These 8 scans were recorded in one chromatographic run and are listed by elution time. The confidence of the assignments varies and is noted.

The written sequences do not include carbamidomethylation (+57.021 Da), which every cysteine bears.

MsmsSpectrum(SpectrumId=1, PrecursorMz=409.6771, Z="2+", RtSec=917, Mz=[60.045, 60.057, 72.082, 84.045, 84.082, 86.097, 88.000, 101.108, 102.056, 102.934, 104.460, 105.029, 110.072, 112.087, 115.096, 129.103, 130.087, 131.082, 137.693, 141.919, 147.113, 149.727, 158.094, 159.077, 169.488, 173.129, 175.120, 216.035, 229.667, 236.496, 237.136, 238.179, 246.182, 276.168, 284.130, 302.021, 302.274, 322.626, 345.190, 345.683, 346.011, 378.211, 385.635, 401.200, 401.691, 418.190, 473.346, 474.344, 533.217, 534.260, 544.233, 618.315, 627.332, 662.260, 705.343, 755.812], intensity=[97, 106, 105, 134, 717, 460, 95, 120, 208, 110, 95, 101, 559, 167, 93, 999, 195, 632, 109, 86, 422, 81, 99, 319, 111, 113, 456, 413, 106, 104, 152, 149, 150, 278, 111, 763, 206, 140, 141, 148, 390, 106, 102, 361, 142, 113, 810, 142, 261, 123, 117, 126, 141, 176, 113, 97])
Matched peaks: -
Leading candidate: unassigned

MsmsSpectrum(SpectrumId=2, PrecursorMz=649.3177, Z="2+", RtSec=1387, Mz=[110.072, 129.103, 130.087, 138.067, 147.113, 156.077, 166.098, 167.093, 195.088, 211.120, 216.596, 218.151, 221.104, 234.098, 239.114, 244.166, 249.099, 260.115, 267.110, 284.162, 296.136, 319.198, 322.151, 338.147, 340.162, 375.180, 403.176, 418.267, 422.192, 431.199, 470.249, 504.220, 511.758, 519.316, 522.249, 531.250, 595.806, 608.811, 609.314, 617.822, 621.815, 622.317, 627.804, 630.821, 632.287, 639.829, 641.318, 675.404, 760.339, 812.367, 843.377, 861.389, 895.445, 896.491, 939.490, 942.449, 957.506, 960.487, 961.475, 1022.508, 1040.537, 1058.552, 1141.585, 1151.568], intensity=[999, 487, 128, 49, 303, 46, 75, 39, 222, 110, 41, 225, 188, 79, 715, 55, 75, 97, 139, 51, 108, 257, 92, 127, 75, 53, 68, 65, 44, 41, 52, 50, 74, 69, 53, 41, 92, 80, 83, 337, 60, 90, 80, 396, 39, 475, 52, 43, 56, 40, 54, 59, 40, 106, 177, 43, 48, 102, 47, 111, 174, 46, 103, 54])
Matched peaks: -
Leading candidate: no peptide assigned

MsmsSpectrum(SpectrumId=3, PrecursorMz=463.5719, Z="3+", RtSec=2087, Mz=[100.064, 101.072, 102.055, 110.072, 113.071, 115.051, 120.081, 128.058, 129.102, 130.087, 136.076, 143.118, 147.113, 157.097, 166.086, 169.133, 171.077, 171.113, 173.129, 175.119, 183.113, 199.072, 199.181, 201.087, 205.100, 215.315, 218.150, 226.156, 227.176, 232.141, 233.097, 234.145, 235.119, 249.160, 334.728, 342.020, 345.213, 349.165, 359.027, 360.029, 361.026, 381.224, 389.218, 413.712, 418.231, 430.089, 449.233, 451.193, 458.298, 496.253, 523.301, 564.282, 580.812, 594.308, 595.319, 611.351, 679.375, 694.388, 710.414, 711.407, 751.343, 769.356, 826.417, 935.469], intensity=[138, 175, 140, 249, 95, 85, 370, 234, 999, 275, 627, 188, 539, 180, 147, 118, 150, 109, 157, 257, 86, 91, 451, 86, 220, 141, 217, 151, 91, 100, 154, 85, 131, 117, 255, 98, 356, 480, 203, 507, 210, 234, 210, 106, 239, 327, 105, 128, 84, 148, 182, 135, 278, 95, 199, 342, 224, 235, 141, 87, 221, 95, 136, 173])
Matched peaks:
147.113	y1
381.224	y3
826.417	y7
413.712	y7 2+
449.233	y8 2+
129.102	y1-H2O
130.087	y1-NH3
199.072	b2-NH3
101.072	a1
110.072	Imm-H
136.076	Imm-Y
Leading candidate: QSYLAGQM[+15.9949]IPHK
Posterior probability: 45%
Next best: none in contention

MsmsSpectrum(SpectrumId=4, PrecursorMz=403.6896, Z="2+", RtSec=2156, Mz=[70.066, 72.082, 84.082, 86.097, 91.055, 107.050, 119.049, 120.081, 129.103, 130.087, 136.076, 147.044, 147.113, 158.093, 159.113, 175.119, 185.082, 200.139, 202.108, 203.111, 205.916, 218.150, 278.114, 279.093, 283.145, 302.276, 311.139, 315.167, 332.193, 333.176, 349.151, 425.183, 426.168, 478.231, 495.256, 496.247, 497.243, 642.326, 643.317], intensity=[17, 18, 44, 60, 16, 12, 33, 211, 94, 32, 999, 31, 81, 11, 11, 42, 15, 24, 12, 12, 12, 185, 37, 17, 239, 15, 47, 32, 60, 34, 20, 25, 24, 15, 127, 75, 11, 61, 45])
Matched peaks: -
Leading candidate: no peptide assigned

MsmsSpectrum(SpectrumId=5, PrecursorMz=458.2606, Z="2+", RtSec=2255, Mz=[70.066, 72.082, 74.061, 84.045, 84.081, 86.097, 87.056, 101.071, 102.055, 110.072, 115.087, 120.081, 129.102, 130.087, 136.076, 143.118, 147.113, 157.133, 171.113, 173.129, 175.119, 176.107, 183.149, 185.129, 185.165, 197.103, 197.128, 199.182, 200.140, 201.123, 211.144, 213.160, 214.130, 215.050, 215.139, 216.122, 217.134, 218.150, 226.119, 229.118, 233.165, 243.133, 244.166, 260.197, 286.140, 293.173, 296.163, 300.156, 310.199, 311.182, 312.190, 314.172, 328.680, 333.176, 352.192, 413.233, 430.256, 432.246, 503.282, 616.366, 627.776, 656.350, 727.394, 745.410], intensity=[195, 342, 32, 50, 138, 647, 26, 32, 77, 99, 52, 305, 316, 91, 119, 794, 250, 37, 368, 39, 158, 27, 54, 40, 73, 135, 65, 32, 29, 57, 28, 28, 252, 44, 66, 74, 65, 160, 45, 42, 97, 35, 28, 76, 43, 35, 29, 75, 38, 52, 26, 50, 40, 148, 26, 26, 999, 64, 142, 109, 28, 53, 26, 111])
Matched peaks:
147.113	y1
432.246	y4
503.282	y5
745.410	y7
171.113	b2
129.102	y1-H2O
130.087	y1-NH3
727.394	y7-H2O
143.118	a2
286.140	internal LDG
296.163	internal AIE-H2O
300.156	internal ALD
314.172	internal AIE
72.082	Imm-V
84.045	Imm-E-H2O
84.081	Imm-K-NH3
86.097	Imm-L/I
102.055	Imm-E
Leading candidate: VAIEALDGK
Posterior probability: 45%
Next best: VAEIALDGK - 10%

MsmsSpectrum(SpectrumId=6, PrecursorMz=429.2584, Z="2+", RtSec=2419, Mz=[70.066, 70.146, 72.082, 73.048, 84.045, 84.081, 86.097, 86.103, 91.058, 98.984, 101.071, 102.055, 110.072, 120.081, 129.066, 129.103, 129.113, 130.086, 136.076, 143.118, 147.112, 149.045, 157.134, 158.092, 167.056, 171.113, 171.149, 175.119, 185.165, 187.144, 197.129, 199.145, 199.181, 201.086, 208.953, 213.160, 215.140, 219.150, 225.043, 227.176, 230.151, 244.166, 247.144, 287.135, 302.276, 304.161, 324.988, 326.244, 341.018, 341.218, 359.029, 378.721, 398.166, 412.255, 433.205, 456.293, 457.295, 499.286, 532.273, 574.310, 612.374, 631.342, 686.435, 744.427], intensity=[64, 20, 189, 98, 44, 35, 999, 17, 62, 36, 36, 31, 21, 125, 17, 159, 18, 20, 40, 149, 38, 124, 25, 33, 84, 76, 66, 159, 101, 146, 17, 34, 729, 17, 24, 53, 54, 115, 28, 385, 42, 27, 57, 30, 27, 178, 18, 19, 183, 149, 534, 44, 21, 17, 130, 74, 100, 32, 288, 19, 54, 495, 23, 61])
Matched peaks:
175.119	y1
304.161	y2
433.205	y3
532.273	y4
631.342	y5
744.427	y6
227.176	b2
326.244	b3
158.092	y1-NH3
287.135	y2-NH3
199.181	a2
171.149	internal VV-CO
185.165	internal LV-CO
199.145	internal VV
213.160	internal LV
72.082	Imm-V
84.045	Imm-E-H2O
86.097	Imm-L/I
102.055	Imm-E
129.113	Imm-R
Leading candidate: LLVVEER
Posterior probability: 95%
Next best: none in contention
Another precursor seems to contribute: VFISAPPK (2+), giving y1 147.112, y2 244.166, b2 247.144, y3 341.218, y4 412.255, y5 499.286, y6 612.374

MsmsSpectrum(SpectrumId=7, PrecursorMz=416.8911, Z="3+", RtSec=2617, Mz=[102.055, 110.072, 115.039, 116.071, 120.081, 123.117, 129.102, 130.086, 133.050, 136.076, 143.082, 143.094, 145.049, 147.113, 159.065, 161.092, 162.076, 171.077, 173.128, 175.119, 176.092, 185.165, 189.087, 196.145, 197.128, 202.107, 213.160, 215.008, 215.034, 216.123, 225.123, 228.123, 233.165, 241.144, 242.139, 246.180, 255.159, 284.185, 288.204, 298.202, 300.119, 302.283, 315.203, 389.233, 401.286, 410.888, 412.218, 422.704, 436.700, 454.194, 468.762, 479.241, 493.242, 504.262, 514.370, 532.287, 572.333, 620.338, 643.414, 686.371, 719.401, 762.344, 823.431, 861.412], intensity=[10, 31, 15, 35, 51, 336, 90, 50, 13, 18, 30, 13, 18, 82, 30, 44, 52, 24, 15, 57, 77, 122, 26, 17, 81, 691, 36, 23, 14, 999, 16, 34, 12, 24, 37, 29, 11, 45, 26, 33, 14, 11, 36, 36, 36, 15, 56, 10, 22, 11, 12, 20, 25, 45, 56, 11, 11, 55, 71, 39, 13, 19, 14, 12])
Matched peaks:
147.113	y1
246.180	y2
389.233	y6 2+
504.262	y8 2+
129.102	y1-H2O
130.086	y1-NH3
225.123	b2-NH3
454.194	b4-H2O
436.700	b7-H2O 2+
493.242	b8-H2O 2+
410.888	precursor-H2O 3+
120.081	Imm-F
Leading candidate: QLDDDRFIVK
Posterior probability: 80%
Next best: none in contention

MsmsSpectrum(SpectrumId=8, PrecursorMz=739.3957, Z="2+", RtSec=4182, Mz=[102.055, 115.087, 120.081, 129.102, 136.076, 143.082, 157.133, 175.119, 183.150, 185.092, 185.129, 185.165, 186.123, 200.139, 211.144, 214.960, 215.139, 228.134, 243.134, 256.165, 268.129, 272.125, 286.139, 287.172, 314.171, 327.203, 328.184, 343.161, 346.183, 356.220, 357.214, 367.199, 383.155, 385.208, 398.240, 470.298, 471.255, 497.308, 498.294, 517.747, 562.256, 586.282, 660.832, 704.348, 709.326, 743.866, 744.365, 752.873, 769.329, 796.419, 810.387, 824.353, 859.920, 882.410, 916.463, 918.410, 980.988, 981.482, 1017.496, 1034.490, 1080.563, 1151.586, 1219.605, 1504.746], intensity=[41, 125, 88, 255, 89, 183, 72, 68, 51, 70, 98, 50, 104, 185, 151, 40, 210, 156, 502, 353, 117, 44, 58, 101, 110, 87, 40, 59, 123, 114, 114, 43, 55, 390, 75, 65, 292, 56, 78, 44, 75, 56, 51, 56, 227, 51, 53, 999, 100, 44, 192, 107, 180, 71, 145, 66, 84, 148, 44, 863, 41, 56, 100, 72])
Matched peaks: -
Leading candidate: no peptide assigned
Several fragments fit a peptide of similar m/z: AALEIVDPSTGKPIDFSEGGGR (3+), giving b2 143.082, y1 175.119, b3 256.165, y4 346.183, b4 385.208, b5 498.294, y6 562.256, y7 709.326, y8 824.353, y10 1034.490, y12 1219.605, y15 1504.746

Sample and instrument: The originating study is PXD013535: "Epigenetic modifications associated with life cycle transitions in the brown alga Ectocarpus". Species sampled: Ectocarpus siliculosus. Recorded for this sample: strain: Ec32; material: histones from isolated nuclei; extract: acid-extracted histones, SDS-PAGE gel band, protease digest. Enzymatic digestion was performed using trypsin. Mass spectrometer: Q Exactive HF-X. Fragmentation method: HCD.